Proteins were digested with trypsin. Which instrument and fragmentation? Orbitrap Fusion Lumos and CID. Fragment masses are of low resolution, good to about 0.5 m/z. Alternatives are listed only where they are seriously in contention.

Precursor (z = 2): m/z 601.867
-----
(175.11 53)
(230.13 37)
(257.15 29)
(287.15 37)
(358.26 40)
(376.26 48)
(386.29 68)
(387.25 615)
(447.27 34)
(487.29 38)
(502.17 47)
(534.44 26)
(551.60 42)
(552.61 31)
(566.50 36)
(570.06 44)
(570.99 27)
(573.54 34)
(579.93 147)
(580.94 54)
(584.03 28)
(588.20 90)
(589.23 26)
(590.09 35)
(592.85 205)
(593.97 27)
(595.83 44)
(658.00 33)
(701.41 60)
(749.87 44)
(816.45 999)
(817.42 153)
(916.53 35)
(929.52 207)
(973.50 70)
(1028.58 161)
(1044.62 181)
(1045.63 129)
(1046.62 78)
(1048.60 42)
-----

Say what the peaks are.
175.11 is y(1); 257.15 is y(2)-NH3; 287.15 is b(1); 358.26 is a(2); 386.29 is b(2); 387.25 is y(3); 487.29 is b(3); 588.20 is b(4); 589.23 is b(4)+i; 592.85 is precursor-H2O²⁺; 701.41 is b(5); 816.45 is b(6); 817.42 is y(7); 916.53 is y(8); 929.52 is b(7); 1028.58 is b(8)

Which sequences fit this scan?
(+229.16)-GVTTLDIVR (secure, 99%)

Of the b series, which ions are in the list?
b1, b2, b3, b4, b5, b6, b7 and b8.